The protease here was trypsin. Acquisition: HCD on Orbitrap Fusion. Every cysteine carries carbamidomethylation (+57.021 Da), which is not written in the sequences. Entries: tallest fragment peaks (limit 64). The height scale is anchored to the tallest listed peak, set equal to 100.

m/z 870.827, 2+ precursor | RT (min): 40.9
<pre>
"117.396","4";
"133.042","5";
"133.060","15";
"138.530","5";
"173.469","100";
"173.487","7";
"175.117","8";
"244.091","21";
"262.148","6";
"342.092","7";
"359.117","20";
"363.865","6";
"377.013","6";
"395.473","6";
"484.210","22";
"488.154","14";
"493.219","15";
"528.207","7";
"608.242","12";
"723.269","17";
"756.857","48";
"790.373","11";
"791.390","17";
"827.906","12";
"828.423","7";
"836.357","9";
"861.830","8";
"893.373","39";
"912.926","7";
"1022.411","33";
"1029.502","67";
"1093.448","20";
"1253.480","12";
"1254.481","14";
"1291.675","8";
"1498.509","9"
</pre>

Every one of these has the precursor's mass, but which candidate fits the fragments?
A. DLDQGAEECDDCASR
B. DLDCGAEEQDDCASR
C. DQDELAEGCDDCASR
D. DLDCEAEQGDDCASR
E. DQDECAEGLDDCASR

Answer: E

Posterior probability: 0.99
Peak annotations: {"immonium C(cam)": 133.042, "y_1+": 175.117, "b_2+": 244.091, "y_2+": 262.148, "b_3-NH3+": 342.092, "b_3+": 359.117, "b_4+": 488.154, "y_4+": 493.219, "y_5+": 608.242, "y_6+": 723.269, "y_7+": 836.357, "y_8+": 893.373, "y_9+": 1022.411, "y_10+": 1093.448, "y_11+": 1253.480, "y_11+ isotope": 1254.481}